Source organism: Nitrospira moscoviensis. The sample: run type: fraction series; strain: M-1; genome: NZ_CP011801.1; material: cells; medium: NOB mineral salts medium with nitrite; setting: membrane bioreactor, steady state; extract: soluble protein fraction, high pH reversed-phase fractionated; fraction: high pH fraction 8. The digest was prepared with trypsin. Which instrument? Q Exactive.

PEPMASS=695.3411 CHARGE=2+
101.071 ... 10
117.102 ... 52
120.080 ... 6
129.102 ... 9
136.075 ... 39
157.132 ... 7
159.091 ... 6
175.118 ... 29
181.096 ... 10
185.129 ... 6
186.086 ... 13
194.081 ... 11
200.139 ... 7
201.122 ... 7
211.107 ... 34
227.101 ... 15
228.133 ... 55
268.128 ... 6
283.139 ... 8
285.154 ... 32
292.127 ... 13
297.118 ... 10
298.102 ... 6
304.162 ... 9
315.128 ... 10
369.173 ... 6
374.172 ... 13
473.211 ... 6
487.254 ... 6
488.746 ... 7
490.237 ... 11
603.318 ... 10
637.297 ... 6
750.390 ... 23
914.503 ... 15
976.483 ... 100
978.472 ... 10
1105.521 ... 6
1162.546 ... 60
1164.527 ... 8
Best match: VQGEPEFLWER
Confidence: 0.99
Mods: none
Molecular formula: C64H92N16O19
Monoisotopic mass: 1388.6725 Da
Mass error: -3.5 ppm
Share of listed intensity explained: 70%
Bond coverage: 8 of 10
Species: Nitrospira moscoviensis
Measured neutral mass: 1388.668 Da
Order taken from the database: V1-Q2, P5-E6
Peak annotations: {"y1": 175.118, "y2": 304.162, "y3": 490.237, "y4": 603.318, "y5": 750.390, "y7": 976.483, "y7^2": 488.746, "y8": 1105.521, "y9": 1162.546, "b2": 228.133, "b3": 285.154, "y3-17": 473.211, "y10-17^2": 637.297, "b2-17": 211.107, "b3-17": 268.128, "a2": 200.139, "internal-QG": 186.086, "internal-EP": 227.101, "internal-QGE-18": 297.118, "internal-QGE": 315.128, "internal-PEF": 374.172, "internal-PEFL": 487.254, "imm. Q": 101.071, "imm. F": 120.080, "imm. W": 159.091}